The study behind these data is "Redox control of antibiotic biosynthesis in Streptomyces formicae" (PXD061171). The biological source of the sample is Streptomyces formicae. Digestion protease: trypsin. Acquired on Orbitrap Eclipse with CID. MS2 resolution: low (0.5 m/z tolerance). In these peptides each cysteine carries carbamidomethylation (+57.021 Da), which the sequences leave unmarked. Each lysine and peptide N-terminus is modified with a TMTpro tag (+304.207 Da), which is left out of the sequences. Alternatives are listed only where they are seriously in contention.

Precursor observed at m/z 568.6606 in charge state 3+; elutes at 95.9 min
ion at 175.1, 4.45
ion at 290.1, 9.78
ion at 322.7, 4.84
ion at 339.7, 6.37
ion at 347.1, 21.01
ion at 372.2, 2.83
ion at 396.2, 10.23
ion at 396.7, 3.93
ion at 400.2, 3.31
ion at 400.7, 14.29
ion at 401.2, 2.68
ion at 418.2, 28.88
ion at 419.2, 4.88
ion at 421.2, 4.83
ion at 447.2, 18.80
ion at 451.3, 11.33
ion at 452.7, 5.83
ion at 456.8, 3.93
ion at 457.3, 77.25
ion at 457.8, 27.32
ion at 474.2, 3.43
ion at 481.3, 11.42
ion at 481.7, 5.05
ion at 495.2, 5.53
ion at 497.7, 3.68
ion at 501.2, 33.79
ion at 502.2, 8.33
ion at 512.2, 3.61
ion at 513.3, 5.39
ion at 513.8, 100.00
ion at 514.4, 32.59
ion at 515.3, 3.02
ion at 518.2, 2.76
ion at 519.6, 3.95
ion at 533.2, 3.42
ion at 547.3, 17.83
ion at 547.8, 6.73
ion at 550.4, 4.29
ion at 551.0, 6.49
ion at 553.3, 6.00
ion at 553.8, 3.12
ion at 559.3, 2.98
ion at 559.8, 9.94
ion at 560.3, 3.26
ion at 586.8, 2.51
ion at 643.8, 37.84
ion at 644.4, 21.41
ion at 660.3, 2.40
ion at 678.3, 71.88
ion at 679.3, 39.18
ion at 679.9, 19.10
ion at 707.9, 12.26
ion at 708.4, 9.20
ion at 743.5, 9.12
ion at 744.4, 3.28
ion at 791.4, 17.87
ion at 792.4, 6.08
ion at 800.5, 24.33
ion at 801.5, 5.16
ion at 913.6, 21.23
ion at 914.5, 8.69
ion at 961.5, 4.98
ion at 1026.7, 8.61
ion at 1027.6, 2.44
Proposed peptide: ELPVGLLLM(ox)AGDR (99%)
Mods: oxidation on M9 | Elemental formula: C69[13C]7H131N17[15N]2O22S | Monoisotopic mass: 1702.9612 Da | Matched intensity: 72% | Cleavages seen: 10 of 12 | From protein: N-carbamoylputrescine amidase (KY5_6137c, A0A291QI86) | Protein positions: 419-431 | Protein's organism: Streptomyces formicae | Precursor neutral mass: 1702.960 Da
Fragment ions: y1 = 175.1; y2 = 290.1; y3 = 347.1; y4 = 418.2; y6 = 678.3; y6²⁺ = 339.7; y7 = 791.4; y7²⁺ = 396.2; y8²⁺ = 452.7; y9 = 961.5; y9²⁺ = 481.3; b2 = 547.3; b3 = 644.4; b4 = 743.5; b5 = 800.5; b5²⁺ = 400.7; b6 = 913.6; b6²⁺ = 457.3; b7 = 1026.7; b7²⁺ = 513.8; b9²⁺ = 643.8; b10²⁺ = 679.9; b11²⁺ = 707.9; y4-H2O = 400.2; y6-H2O = 660.3; y4+i = 419.2; y6+i = 679.3; b4+i = 744.4; y7+i = 792.4; b5+i = 801.5; b6+i = 914.5; b7+i = 1027.6